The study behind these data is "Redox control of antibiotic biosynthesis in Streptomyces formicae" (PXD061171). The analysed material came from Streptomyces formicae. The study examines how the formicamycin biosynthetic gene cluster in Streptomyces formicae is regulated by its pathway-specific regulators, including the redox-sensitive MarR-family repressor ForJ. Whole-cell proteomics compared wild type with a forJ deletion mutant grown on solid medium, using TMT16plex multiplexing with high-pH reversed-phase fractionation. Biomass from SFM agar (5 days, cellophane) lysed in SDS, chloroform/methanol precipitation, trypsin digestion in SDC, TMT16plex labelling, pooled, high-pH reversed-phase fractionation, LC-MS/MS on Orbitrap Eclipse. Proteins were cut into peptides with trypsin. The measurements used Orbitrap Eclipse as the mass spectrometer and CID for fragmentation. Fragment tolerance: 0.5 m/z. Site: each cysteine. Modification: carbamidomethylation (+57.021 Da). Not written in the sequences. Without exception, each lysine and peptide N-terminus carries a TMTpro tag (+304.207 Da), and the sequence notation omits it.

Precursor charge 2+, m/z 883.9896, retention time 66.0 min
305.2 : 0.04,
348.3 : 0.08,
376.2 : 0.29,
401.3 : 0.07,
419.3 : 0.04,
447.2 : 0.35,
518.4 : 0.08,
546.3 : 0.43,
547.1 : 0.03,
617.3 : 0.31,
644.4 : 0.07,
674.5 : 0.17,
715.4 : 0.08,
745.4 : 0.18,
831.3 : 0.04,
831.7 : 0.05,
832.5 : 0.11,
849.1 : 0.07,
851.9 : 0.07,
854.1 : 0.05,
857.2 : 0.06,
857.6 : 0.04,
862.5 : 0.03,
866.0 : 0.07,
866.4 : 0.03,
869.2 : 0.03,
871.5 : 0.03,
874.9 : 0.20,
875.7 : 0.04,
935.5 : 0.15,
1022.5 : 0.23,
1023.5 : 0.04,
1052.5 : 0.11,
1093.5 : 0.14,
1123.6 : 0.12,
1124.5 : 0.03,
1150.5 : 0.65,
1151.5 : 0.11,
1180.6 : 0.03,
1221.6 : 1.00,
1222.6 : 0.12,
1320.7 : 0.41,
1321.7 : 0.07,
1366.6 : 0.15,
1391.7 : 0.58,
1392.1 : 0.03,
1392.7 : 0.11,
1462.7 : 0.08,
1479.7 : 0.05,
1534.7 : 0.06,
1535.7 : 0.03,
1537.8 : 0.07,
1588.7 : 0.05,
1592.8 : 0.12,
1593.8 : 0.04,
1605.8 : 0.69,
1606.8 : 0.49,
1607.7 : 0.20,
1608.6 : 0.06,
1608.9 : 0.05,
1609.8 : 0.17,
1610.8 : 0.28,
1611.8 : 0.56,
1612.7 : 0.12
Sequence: AAVAGASGYAGGELLR, probability 0.99
PTMs: only the fixed ones; Formula: C71[13C]7H128N20[15N]2O24; Theoretical neutral mass: 1765.9647 Da; Precursor error: -0.1 ppm; Matched intensity: 65%; Bond coverage: 13 of 15; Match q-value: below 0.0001; Protein: N-acetyl-gamma-glutamyl-phosphate reductase (argC, A0A291Q4J2); Location: 5-20; Order not fixed by the main ion series: G8-Y9, G12-E13
Fragment matches: a(1) (348.3); b(1) (376.2); y(3) (401.3); a(2) (419.3); b(2) (447.2); a(3) (518.4); b(3) (546.3); b(4) (617.3); y(6) (644.4); b(5) (674.5); y(7) (715.4); b(6) (745.4); b(7) (832.5); b(8)-H2O (871.5); precursor-H2O++ (874.9); y(9) (935.5); y(10) (1022.5); y(10) iso1 (1023.5); b(9) (1052.5); y(11) (1093.5); b(10) (1123.6); b(10) iso1 (1124.5); y(12) (1150.5); y(12) iso1 (1151.5); b(11) (1180.6); y(13) (1221.6); y(13) iso1 (1222.6); y(14) (1320.7); y(14) iso1 (1321.7); b(13) (1366.6); y(15) (1391.7); b(14)-NH3 (1462.7); b(14) (1479.7); b(15) (1592.8); b(15) iso1 (1593.8)